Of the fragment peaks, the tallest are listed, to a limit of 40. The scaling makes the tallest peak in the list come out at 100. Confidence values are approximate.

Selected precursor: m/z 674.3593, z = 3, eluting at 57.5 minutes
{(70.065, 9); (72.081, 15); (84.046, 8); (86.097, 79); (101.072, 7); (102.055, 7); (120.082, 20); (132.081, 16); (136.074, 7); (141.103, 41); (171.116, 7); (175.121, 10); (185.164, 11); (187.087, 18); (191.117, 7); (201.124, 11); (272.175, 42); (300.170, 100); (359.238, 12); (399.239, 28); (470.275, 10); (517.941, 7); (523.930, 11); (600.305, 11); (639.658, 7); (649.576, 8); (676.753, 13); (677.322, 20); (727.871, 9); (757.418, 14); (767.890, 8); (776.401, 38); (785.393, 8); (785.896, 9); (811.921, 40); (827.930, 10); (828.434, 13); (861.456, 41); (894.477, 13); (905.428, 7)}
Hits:
* LWVAPSC[Carbamidomethyl]SLLHSPVDLAR	strong
Monoisotopic mass: 2020.0564 Da
Intensity explained: 64%
Bond coverage: 8 of 17
Protein: 5-methyltetrahydropteroyltriglutamate--homocysteine methyltransferase (metE, A0ABR6VC19)
Residues: 321-338
Taxon: Pseudomonas taiwanensis
Observed mass: 2020.056 Da
Order not shown by the fragments: L1-W2, S6-L10, S12-D15, L16-A17
Labelled peaks:
70.07 → Imm-P
72.08 → Imm-V
86.10 → Imm-L/I
175.12 → y1
201.12 → SL internal
272.18 → a2
300.17 → b2
359.24 → y3
399.24 → b3
470.28 → b4
727.87 → y13^2
757.42 → y7
767.89 → y14-NH3^2
776.40 → y14^2
811.92 → y15^2
861.46 → y16^2
894.48 → y8

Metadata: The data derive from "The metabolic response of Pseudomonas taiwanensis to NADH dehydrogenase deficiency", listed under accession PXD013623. The sample analysed here came from Pseudomonas taiwanensis. Conditions of this sample: strain: VLB120; material: cells. Enzyme used for proteolysis: trypsin. MS instrument: 6550 iFunnel Q-TOF LC/MS.